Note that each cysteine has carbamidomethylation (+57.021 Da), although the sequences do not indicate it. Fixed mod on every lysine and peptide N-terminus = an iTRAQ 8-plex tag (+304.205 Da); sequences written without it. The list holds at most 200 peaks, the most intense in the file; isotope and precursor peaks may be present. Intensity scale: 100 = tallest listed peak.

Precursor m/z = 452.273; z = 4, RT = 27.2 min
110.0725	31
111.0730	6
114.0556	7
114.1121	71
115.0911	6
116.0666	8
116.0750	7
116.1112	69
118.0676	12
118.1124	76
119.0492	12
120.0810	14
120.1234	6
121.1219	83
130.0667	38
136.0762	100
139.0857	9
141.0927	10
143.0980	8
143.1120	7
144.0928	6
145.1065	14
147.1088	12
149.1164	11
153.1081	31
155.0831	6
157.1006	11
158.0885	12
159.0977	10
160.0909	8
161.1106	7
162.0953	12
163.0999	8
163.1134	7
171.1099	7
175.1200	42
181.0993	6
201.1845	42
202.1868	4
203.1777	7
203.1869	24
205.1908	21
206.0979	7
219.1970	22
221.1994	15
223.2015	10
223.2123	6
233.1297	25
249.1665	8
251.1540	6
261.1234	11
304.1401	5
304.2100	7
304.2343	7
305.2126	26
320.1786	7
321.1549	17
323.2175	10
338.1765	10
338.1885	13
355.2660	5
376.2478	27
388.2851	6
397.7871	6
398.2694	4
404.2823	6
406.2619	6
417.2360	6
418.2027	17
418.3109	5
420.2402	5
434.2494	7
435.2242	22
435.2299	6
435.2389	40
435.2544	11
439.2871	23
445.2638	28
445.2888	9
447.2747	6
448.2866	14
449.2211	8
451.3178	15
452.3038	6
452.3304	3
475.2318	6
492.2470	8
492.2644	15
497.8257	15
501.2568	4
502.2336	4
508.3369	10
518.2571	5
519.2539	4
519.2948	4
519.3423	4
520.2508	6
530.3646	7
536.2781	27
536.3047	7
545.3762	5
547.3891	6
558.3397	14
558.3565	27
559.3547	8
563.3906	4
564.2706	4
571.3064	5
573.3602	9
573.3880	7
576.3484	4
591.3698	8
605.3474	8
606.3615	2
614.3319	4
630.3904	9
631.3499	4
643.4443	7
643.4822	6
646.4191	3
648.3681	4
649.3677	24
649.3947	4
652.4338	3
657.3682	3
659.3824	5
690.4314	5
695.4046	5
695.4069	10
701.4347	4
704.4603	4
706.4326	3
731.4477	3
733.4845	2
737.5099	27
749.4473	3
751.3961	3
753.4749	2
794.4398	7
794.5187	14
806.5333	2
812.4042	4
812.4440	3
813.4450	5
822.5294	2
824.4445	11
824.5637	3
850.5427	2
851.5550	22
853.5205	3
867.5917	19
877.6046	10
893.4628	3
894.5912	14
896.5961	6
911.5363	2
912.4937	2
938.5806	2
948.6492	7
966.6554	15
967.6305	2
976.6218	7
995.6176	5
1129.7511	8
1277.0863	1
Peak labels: 114.1121 tag reporter, 116.1112 tag reporter, 118.1124 tag reporter, 121.1219 tag reporter, 136.0762 imm. Y, 158.0885 y(1)-NH3, 175.1200 y(1), 305.2126 intact tag, 321.1549 y(2)-NH3, 338.1765 y(2), 418.2027 y(3)-NH3, 435.2389 y(3), 439.2871 b(3)-H2O++, 448.2866 b(3)++, 497.8257 b(4)++, 519.2539 y(4)-NH3, 536.2781 y(4), 631.3499 y(5)-H2O, 649.3677 y(5), 737.5099 b(1), 794.5187 b(2), 867.5917 a(3), 976.6218 b(4)-H2O
Rank 1: KGTVYLTPYR
Conf.: near certain, 99%
Calculated monoisotopic mass: 1805.0661 Da; Source protein: GRAM domain-containing protein (WBP2NL, A0ABI8AF01); Location: 67-76; Taxon: Felis catus; Precursor neutral mass: 1805.063 Da; Stretches of unproven order: none

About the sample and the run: Species sampled: Felis catus. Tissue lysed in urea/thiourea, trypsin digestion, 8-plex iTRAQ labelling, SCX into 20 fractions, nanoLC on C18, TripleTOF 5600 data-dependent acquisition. Sample details: time: 7 days post-infection. The digest was prepared with trypsin. These spectra were measured on TripleTOF 5600.